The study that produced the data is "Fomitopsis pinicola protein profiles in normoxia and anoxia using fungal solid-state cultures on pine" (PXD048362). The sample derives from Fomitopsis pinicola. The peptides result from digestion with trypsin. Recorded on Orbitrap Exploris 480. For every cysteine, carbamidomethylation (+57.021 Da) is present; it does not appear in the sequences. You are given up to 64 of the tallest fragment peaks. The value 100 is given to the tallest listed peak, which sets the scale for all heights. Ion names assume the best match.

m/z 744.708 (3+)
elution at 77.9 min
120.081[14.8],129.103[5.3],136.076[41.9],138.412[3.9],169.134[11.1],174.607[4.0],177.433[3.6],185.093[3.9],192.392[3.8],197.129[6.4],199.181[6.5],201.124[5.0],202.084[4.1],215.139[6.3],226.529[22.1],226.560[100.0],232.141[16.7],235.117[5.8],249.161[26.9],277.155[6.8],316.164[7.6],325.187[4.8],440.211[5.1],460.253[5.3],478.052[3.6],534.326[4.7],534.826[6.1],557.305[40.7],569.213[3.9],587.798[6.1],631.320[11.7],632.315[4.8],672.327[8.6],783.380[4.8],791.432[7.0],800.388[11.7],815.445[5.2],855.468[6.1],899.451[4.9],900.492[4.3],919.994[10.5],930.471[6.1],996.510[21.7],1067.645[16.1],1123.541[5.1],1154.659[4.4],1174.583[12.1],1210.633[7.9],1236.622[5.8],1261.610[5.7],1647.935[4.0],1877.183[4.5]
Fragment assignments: 120.081 is imm(F) | 136.076 is imm(Y) | 232.141 is y2 | 249.161 is a2 | 277.155 is b2 | 325.187 is PVQ internal | 460.253 is y4 | 557.305 is y5 | 672.327 is y6 | 800.388 is y7 | 899.451 is y8 | 996.510 is y9 | 1123.541 is b9 | 1210.633 is y11 | 1236.622 is b10
Sequence: YLNSFPHYTLPVQDPLDGR
Probability: 99%
Other possibilities: -
Modified residues: none
Formula: C103H150N26O30
Theoretical neutral mass: 2231.1011 Da
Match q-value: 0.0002
Protein match: Epoxide hydrolase N-terminal domain-containing protein (FOMPIDRAFT_1030016, S8FI21)
Location: 80-98
Neutral mass: 2231.102 Da
Stretches of unproven order: Y1-L2, N3-Y8, L16-D17, G18-R19